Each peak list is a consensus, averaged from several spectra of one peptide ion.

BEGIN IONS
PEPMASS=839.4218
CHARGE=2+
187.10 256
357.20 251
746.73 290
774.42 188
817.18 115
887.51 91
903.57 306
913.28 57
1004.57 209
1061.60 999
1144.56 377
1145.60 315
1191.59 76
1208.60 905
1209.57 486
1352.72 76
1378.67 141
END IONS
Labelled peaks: 774.42 [y7]; 903.57 [y8 +E]; 1004.57 [y9 +T]; 1061.60 [y10 +G]; 1208.60 [y11 +M[+15.9949]]; 1378.67 [y13 +GI]; 746.73 [y14++ +L]; 187.10 [b2 +GE]; 357.20 [b4 +LG]; 1191.59 [y11-NH3]; 1209.57 [y11 M+1]
Putative peptide: GELGIM[+15.9949]GTELNSELAK
Certainty: confident
Modified residues: oxidation on M6; Molecular formula: C70H120N18O27S; Explained intensity: 80%; Bond coverage: 8 of 15; Protein match: Periplasmic serine endoprotease DegP (degP, P0C0V0); Position in protein: 289-304; Species: Escherichia coli

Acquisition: The sample was prepared from Escherichia coli. Dissociation method: HCD. Low-resolution MS/MS; allow 0.5 m/z on fragment masses.